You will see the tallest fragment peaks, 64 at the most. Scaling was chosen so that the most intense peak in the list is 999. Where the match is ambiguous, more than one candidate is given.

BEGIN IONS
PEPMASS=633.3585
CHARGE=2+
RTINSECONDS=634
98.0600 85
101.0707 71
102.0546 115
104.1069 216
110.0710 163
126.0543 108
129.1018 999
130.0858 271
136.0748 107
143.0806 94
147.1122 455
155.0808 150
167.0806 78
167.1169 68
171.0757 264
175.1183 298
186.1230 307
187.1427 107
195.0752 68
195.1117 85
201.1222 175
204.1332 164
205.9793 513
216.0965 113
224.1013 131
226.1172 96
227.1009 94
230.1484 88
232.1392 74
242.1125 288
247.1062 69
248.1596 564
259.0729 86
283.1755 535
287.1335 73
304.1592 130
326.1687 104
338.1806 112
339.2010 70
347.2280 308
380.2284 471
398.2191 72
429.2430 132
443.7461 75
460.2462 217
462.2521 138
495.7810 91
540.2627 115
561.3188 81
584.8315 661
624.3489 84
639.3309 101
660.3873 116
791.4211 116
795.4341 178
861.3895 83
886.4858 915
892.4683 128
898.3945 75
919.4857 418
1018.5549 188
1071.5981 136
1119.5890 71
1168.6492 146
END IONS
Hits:
#1 PPGKPEVVDVTK (prob. 0.99)
Calculated monoisotopic mass: 1264.7027 Da
Precursor mass error: -0.2 ppm
Share of listed intensity explained: 65%
Bonds covered: 9 of 11
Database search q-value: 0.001
Source protein: Titin (Ttn, A2ASS6)
Termini: one end was not made by the enzyme
Order taken from the database: G3-K4, P5-E6
Assignments:
ion	m/z
y1+	147.1122
y2+	248.1596
y3+	347.2280
y4+	462.2521
y5+	561.3188
y6+	660.3873
y8+	886.4858
y8++	443.7461
y10+	1071.5981
y11+	1168.6492
y11++	584.8315
b2+	195.1117
b4+	380.2284
b9+	919.4857
b9++	460.2462
b10+	1018.5549
b11+	1119.5890
y1-H2O+	129.1018
y1-NH3+	130.0858
y2-H2O+	230.1484
a2+	167.1169
precursor-H2O++	624.3489
internal PG	155.0808
internal GK	186.1230
internal VT	201.1222
internal PE	227.1009
internal PGK	283.1755
internal PEV	326.1687
internal PEVVD	540.2627
internal PEVVDV	639.3309
imm(E)	102.0546

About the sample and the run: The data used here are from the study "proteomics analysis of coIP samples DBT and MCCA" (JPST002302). Origin (species): Mus musculus. Sample conditions: genotype: wild type; treatment: anti-MCCA antibody pull-down. Digestion of the proteins employed trypsin. Run on Q Exactive, fragmented with HCD.